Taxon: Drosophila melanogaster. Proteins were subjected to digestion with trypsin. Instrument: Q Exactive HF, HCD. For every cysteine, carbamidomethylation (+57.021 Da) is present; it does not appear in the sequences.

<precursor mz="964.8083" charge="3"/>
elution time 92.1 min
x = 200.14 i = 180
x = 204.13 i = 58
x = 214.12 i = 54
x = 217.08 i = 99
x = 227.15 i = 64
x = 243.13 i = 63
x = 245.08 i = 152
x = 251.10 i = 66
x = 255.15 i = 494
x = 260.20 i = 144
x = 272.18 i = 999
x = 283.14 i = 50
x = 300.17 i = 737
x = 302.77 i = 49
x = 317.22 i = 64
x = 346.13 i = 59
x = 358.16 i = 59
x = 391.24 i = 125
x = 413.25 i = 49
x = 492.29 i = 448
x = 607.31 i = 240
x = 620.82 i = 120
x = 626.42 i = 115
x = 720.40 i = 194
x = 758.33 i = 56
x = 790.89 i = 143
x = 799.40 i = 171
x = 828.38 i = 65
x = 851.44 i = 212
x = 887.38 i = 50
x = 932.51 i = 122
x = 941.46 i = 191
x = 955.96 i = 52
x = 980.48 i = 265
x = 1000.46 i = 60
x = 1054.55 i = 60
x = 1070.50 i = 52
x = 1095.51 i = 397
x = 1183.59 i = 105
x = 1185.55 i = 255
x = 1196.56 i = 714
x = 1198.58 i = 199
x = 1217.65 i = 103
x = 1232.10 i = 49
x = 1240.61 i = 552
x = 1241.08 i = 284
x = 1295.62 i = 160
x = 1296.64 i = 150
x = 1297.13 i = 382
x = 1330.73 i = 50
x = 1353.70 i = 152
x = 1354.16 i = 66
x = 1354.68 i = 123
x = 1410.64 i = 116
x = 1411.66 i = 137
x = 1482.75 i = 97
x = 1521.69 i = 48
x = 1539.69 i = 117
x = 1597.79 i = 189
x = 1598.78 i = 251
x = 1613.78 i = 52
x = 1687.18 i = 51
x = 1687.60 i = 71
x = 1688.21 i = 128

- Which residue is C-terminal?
  Lysine (K).

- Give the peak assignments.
  - y2 +IK, 260.20
- y3 +M, 391.24
- y4 +T, 492.29
- y5 +D, 607.31
- y6 +L, 720.40
- y7 +M, 851.44
- y8 +E, 980.48
- y9 +D, 1095.51
- y10 +T, 1196.56
- y11 +V, 1295.62
- y12 +D, 1410.64
- y13 +E, 1539.69
- y22++, 1297.13
- b2 +WL, 300.17
- b3 +L, 413.25
- b10, 1240.61
- b10++, 620.82
- b11 +I, 1353.70
- b12 +E, 1482.75
- b13 +D, 1597.79
- b13++, 799.40
- y13-H2O, 1521.69
- b13-NH3++, 790.89
- a2, 272.18
- int. TD, 217.08
- int. LE, 243.13
- int. DE, 245.08
- int. TDE, 346.13
- int. DEI, 358.16
- b13 iso1, 1598.78

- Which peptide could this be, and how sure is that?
  1) WLLGQLERDEIEDVTDEMLDTMIK: 0.99

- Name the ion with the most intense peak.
  You are looking at a2 at m/z 272.18, which corresponds to the first 2 residues (WL), charge 1+, minus CO.

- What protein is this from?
  Hulk, isoform F (hlk, E1JGY6), residues 373 to 396.

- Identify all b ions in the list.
  b2, b3, b10, b11, b12 and b13.

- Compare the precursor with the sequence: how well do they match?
  Calculated m/z 964.8050 implies an error of +3.4 ppm.